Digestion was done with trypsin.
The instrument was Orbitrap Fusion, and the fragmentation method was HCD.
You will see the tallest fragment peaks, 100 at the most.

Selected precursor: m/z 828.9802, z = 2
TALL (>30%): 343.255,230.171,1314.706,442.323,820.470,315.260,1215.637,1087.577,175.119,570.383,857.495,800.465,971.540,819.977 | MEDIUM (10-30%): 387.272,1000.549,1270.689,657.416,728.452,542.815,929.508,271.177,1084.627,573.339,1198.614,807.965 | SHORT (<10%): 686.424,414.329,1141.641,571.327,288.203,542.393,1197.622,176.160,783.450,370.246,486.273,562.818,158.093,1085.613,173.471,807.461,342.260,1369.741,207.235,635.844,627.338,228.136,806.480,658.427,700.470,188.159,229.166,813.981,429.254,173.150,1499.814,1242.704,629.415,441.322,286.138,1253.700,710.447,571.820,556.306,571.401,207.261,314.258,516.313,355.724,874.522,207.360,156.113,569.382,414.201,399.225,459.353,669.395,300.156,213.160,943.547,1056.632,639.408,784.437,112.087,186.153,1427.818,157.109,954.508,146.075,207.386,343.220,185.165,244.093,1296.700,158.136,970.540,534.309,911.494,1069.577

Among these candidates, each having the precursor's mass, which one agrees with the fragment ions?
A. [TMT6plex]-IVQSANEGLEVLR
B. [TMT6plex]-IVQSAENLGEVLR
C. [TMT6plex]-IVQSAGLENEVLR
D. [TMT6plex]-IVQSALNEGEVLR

[TMT6plex]-IVQSAENLGEVLR, choice B. Count the b and y ions that match: 19 for A, 22 for B, 17 for C and 19 for D.

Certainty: very strong, 99%
Fragment annotation:
mz,ion
343.255,b1
230.171,cleaved tag
1314.706,y12
442.323,b2
820.470,precursor-NH3^2+
315.260,a1
1215.637,y11
1087.577,y10
175.119,y1
570.383,b3
857.495,b6
800.465,y7
971.540,b7
819.977,precursor-H2O^2+
387.272,y3
1000.549,y9
1270.689,b10
657.416,b4
728.452,b5
929.508,y8
271.177,y2-NH3
1084.627,b8
573.339,y5
1198.614,y11-NH3
686.424,y6
414.329,a2
1141.641,b9
288.203,y2
542.393,a3
1197.622,y11-H2O
370.246,y3-NH3
158.093,y1-NH3
228.136,VQ internal
629.415,a4
286.138,GEV internal
710.447,b5-H2O
556.306,y5-NH3
516.313,y4
414.201,ENLG internal
399.225,LGEV internal
669.395,y6-NH3
300.156,LGE internal
213.160,VL internal
943.547,a7
1056.632,a8
639.408,b4-H2O
112.087,immonium R-NH3
157.109,y1-H2O
954.508,b7-NH3
185.165,VL-CO internal
244.093,EN internal
1296.700,y12-H2O
911.494,y8-H2O
1069.577,y10-H2O